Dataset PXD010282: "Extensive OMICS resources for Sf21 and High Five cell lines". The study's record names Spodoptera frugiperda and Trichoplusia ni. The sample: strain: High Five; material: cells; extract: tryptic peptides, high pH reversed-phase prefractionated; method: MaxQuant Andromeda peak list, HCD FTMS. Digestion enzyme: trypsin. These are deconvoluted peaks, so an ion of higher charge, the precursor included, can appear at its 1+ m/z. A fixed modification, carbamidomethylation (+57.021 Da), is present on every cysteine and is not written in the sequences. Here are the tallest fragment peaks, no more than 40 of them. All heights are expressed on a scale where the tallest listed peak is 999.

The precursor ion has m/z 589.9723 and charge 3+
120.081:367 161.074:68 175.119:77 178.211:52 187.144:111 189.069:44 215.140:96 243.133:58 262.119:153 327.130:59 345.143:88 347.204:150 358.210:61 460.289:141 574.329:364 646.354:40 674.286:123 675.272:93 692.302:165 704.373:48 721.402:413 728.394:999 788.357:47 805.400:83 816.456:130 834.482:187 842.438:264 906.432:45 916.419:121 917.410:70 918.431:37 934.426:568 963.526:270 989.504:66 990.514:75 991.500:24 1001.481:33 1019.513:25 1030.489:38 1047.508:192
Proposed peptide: QYREDIELFNLTAR
Match confidence: 0.99
Other candidates: none
Molecular formula: C78H122N22O25
Explained intensity: 65%
Backbone bonds with an ion: 8 of 13
Source protein: E2 ubiquitin-conjugating enzyme (LOC113503097, A0A7E5WIZ3)
Precursor neutral mass: 1766.895 Da
Assignments:
b7	934.426
y6	721.402
imm. F	120.081
y5	574.329
y8	963.526
b8	1047.508
y7	834.482
b5	692.302
internal FN	262.119
y3	347.204
y4	460.289
b5-H2O	674.286
b7-H2O	916.419
internal LT-CO	187.144
internal LT	215.140
b5-NH3	675.272
y1	175.119
b7-NH3	917.410
internal IE	243.133
y6-NH3	704.373
b6-NH3	788.357
a7	906.432
b8-NH3	1030.489
a8	1019.513